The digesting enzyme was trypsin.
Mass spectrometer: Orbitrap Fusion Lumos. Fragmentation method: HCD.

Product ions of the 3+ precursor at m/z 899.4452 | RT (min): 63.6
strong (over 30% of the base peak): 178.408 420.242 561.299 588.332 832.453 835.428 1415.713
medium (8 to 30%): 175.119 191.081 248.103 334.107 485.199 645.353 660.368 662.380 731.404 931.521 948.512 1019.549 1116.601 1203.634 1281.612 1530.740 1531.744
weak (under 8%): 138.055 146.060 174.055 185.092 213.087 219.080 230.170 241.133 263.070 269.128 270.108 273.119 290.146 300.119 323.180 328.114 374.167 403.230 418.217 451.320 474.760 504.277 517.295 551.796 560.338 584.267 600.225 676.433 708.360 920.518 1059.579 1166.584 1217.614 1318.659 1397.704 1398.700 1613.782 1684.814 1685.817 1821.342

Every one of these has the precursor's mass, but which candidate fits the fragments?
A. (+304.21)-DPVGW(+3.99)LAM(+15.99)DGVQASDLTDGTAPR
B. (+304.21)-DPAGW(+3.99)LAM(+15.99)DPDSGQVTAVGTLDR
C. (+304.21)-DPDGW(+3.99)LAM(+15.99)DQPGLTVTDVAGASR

Answer: B

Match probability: 90%
Marked peaks: 175.119 y1 | 185.092 internal-DP-CO | 213.087 internal-DP | 219.080 internal-AM(+15.99) | 248.103 internal-GW(+3.99) | 263.070 internal-M(+15.99)D | 273.119 y2-NH3 | 290.146 y2 | 300.119 internal-PDS | 328.114 internal-DPD | 334.107 internal-AM(+15.99)D | 403.230 y3 | 420.242 b1 | 485.199 internal-PDSGQ | 504.277 y4 | 517.295 b2 | 560.338 a3 | 561.299 y5 | 584.267 internal-PDSGQV | 588.332 b3 | 645.353 b4 | 660.368 y6 | 708.360 y14²⁺ | 731.404 y7 | 832.453 y8 | 835.428 b5 | 920.518 a6 | 931.521 y9 | 948.512 b6 | 1019.549 b7 | 1059.579 y10 | 1116.601 y11 | 1166.584 b8 | 1203.634 y12 | 1217.614 b9-CH4SO | 1281.612 b9 | 1318.659 y13 | 1397.704 y14-H2O | 1398.700 y14-H2O 13C | 1415.713 y14 | 1530.740 y15 | 1531.744 y15 13C | 1613.782 y16-CH4SO | 1684.814 y17-CH4SO | 1685.817 y17-CH4SO 13C